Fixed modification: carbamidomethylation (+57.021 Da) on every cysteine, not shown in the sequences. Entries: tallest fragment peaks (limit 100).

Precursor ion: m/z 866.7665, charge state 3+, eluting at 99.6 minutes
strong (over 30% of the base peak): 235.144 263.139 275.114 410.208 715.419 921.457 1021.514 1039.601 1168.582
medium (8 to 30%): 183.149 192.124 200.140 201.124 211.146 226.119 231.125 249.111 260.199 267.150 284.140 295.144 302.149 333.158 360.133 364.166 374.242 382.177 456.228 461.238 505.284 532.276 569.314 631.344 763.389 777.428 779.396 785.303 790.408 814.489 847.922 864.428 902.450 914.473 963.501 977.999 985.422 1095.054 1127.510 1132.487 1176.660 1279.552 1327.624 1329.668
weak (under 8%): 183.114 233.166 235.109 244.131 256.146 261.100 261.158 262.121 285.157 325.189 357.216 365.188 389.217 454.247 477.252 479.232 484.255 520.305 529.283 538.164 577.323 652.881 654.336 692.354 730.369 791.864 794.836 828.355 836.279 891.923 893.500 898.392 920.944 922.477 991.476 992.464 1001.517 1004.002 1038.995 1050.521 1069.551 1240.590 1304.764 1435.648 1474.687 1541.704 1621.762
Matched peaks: 260.199 is y2, 374.242 is y3, 505.284 is y4, 715.419 is y6, 814.489 is y7, 1039.601 is y9, 520.305 is y9(2+), 1176.660 is y10, 1304.764 is y11, 652.881 is y11(2+), 790.408 is y13(2+), 847.922 is y14(2+), 921.457 is y15(2+), 977.999 is y16(2+), 1021.514 is y17(2+), 1095.054 is y18(2+), 730.369 is y18(3+), 1168.582 is y19(2+), 779.396 is y19(3+), 263.139 is b2, 410.208 is b3, 357.216 is y3-17, 1541.704 is b12-18, 1038.995 is b17-17(2+), 235.144 is a2, 183.114 is internal-SI-18, 183.149 is internal-PL-28, 201.124 is internal-SI, 211.146 is internal-PL, 226.119 is internal-PQ, 235.109 is internal-FS, 244.131 is internal-DK, 267.150 is internal-FF-28, 295.144 is internal-FF, 325.189 is internal-PQV, 364.166 is internal-FFS-18, 382.177 is internal-FFS, 456.228 is internal-PLMN, 538.164 is internal-FDCD, 569.314 is internal-PLMNI
Peptide candidates: {"YVFFSIFDCDKHPQVPLMNIK": 0.99}
Modifications: only the fixed ones
Calculated mass: 2597.2811 Da
Backbone bonds with an ion: 15 of 20
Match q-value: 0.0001
Observed mass: 2597.278 Da

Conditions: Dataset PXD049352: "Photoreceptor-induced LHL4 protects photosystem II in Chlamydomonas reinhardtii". Taxon: Chlamydomonas reinhardtii. The study examines how the LHC-like protein LHL4, induced by UV-B and blue light photoreceptor signalling in Chlamydomonas reinhardtii, protects photosystem II under light stress. Crosslinking mass spectrometry was applied to LHL4-containing blue native gel bands from thylakoids to map its interaction with monomeric photosystem II core complexes. The peptides come from proteins digested with trypsin. Tandem mass spectra were obtained on Orbitrap Exploris 480.